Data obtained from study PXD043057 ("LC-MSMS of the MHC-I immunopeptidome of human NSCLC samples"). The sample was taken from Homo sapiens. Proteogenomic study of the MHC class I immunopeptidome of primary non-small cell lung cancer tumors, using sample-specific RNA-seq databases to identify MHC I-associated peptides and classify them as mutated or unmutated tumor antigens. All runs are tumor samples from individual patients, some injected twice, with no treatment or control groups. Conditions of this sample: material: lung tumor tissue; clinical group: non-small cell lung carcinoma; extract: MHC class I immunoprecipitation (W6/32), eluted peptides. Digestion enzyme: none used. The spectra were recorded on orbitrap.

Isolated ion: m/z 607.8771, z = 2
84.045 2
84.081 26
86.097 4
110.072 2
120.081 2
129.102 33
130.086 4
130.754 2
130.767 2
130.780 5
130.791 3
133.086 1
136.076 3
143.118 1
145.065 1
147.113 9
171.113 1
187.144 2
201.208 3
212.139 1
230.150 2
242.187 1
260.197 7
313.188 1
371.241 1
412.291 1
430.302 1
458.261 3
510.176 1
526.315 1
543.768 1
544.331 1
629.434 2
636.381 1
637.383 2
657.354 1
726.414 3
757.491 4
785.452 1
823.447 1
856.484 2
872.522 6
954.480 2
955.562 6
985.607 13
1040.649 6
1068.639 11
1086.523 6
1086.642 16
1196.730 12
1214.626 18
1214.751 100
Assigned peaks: 147.113 -> y1 +K, 260.197 -> y2 +L, 430.302 -> y4 +AV, 629.434 -> y6 +AK, 757.491 -> y7 +Q, 872.522 -> y8 +D, 985.607 -> y9 +L, 1086.642 -> y10 +T, 230.150 -> b2 +KT, 458.261 -> b4 +LD, 657.354 -> b6 +QA, 785.452 -> b7 +K, 856.484 -> b8 +A, 955.562 -> b9 +V, 1068.639 -> b10 +L, 129.102 -> y1-H2O, 130.086 -> y1-NH3, 242.187 -> y2-H2O, 412.291 -> y4-H2O, 212.139 -> b2-H2O, 526.315 -> b10-NH3++, 1040.649 -> a10, 1214.751 -> p, 84.045 -> imm Q-NH3, 84.081 -> imm K-NH3, 86.097 -> imm L/I
Possible sequences:
1) KTLDQAKAVLK: 99%
Molecular formula: C54H99N15O16
Calculated mass: 1213.7394 Da
Mass error: +0.2 ppm
Matched intensity: 77%
Neutral mass: 1213.740 Da
Order not fixed by the main ion series: none